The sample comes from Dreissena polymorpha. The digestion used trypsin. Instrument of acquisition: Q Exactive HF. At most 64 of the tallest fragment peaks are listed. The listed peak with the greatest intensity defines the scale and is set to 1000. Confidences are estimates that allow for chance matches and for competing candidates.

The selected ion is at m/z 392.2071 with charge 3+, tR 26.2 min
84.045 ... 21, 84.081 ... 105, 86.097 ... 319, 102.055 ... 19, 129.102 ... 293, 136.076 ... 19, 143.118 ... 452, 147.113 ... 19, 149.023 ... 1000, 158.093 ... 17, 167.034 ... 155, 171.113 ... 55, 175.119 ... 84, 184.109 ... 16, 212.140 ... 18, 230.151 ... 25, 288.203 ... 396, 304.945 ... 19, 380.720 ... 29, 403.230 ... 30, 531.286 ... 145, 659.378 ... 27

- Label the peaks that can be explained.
  y1 +R: 175.119
y2 +L: 288.203
y3 +D: 403.230
y4 +Q: 531.286
y5 +K: 659.378
y6²⁺ +T: 380.720
b2 +GL: 171.113
y1-NH3: 158.093
a2: 143.118
internal TK-H2O: 212.140
internal TK: 230.151
imm(E-H2O): 84.045
imm(K-NH3): 84.081
imm(L/I): 86.097
imm(E): 102.055

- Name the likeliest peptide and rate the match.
  GLEDTKQDLR
Confidence: 0.99
Alternatives: none